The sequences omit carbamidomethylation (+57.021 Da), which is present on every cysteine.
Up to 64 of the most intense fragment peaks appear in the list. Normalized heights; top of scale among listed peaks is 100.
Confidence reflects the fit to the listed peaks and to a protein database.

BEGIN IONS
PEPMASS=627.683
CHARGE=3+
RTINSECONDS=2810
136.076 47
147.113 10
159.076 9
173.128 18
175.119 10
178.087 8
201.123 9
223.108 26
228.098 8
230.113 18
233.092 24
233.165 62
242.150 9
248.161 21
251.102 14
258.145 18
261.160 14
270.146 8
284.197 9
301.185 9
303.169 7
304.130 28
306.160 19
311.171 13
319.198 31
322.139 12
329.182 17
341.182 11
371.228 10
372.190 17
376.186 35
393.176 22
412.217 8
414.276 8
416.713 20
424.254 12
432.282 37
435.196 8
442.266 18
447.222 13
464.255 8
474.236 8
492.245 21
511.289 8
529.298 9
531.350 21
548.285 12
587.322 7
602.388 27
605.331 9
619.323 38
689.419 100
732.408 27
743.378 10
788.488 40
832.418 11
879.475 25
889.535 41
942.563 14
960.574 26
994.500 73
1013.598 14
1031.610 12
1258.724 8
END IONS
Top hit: YSAAVLSSAAATVSAVLATK 0.99
Formula: C83H141N21O28 | Monoisotopic mass: 1880.0255 Da | Explained intensity: 60% | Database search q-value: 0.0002 | From protein: PDZ and LIM domain 5 (PDLIM5, A0A8D1KNL1) | Residues: 273-292 | Taxon: Sus scrofa | Neutral mass: 1880.027 Da | Residues the ladder does not order: Y1-S2, S7-A9
Labelled peaks: 136.076 = Y immonium, 147.113 = y1, 159.076 = int(SA), 173.128 = int(LS-CO), 201.123 = int(LS), 223.108 = a2, 230.113 = int(SAA), 233.092 = b2-H2O, 242.150 = int(AAV), 248.161 = y2, 251.102 = b2, 258.145 = int(VSA), 284.197 = int(AVL), 301.185 = y3-H2O, 304.130 = b3-H2O, 319.198 = y3, 322.139 = b3, 329.182 = int(SAAV), 371.228 = int(AVLS), 393.176 = b4, 414.276 = y4-H2O, 432.282 = y4, 474.236 = b5-H2O, 492.245 = b5, 531.350 = y5, 587.322 = b6-H2O, 602.388 = y6, 605.331 = b6, 689.419 = y7, 788.488 = y8, 832.418 = b9-H2O, 889.535 = y9, 942.563 = y10-H2O, 960.574 = y10, 1013.598 = y11-H2O, 1031.610 = y11
Likely co-fragmented peptide: FIDFLAIEMR, 2+, precursor 627.83. Ions: 175.119 = y1, 261.160 = b2, 306.160 = y2, 376.186 = b3, 548.285 = y4, 619.323 = y5, 732.408 = y6, 879.475 = y7, 994.500 = y8

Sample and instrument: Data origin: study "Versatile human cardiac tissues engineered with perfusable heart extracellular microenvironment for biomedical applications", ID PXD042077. The sample derives from Sus scrofa domesticus. Experimental condition: material: decellularized heart extracellular matrix hydrogel. Digested with trypsin. Instrument used: Q Exactive HF. Fragmentation used: HCD.